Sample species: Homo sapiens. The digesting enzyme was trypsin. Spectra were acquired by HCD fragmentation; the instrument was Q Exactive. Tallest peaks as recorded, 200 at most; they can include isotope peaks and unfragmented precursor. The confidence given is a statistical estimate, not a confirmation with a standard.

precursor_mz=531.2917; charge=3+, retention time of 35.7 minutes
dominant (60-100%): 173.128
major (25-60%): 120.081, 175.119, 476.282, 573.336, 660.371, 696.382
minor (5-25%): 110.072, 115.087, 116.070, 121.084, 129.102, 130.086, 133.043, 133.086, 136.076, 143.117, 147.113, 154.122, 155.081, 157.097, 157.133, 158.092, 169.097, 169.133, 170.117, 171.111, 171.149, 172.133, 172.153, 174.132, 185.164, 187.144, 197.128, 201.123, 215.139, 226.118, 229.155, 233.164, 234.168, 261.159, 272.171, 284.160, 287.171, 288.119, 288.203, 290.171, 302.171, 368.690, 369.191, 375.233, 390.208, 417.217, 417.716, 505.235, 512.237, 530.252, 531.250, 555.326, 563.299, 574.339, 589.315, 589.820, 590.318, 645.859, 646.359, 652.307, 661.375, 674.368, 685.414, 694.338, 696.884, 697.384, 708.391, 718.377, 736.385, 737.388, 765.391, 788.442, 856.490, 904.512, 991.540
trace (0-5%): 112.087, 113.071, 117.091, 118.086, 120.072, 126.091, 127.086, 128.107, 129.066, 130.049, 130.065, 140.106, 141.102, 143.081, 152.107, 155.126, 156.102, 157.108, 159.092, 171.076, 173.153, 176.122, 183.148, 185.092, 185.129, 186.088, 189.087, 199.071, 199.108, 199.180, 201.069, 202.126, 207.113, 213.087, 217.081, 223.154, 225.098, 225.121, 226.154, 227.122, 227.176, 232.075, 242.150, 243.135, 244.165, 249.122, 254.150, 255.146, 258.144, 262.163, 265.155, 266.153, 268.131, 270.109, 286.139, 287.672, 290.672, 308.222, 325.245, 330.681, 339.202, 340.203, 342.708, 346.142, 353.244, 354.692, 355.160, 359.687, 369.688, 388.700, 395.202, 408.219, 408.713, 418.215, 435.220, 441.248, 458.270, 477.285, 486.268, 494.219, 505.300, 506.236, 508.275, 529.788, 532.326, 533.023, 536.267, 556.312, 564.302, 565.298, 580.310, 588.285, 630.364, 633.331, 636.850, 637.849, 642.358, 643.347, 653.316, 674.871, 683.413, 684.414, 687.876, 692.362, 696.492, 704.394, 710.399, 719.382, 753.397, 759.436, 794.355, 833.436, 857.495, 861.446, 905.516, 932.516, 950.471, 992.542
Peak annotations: 175.12 = y1; 288.20 = y2; 375.23 = y3; 476.28 = y4; 573.34 = y5; 287.17 = y5 2+; 660.37 = y6; 759.44 = y7; 856.49 = y8; 589.32 = y11 2+; 645.86 = y12 2+; 696.38 = y13 2+; 201.12 = b2; 302.17 = b3; 736.39 = b7; 833.44 = b8; 932.52 = b9; 157.11 = y1-H2O; 158.09 = y1-NH3; 458.27 = y4-H2O; 555.33 = y5-H2O; 556.31 = y5-NH3; 642.36 = y6-H2O; 643.35 = y6-NH3; 580.31 = y11-H2O 2+; 636.85 = y12-H2O 2+; 284.16 = b3-H2O; 718.38 = b7-H2O; 173.13 = a2; 708.39 = a7; 904.51 = a9; 143.12 = internal-LG-CO; 157.10 = internal-SP-CO; 169.13 = internal-PV-CO; 171.08 = internal-TS-H2O; 171.11 = internal-LG; 185.09 = internal-SP; 187.14 = internal-LT-CO; 189.09 = internal-TS; 197.13 = internal-PV; 199.11 = internal-PT; 215.14 = internal-LT; 268.13 = internal-SPT-H2O; 286.14 = internal-SPT; 435.22 = internal-LGIE[Cation:Na]; 112.09 = imm R-NH3; 174.13 = a2 13C; 176.12 = y1 13C; 202.13 = b2 13C; 287.67 = y5 2+ 13C; 477.29 = y4 13C; 574.34 = y5 13C; 589.82 = y11 2+ 13C; 590.32 = y11 2+ 13C2; 646.36 = y12 2+ 13C; 661.38 = y6 13C; 696.88 = y13 2+ 13C; 697.38 = y13 2+ 13C2; 719.38 = b7-H2O 13C; 737.39 = b7 13C; 857.50 = y8 13C; 905.52 = a9 13C
Call: SLTLGIEPVSPTSLR plus a sodium ion in place of a proton (+21.982 Da), site not determined
Probability correct: 90%
Other possibilities: none in contention
Protein: Vasorin (VASN, Q6EMK4)
Location: 463-477
Organism: Homo sapiens
Precursor neutral mass: 1590.853 Da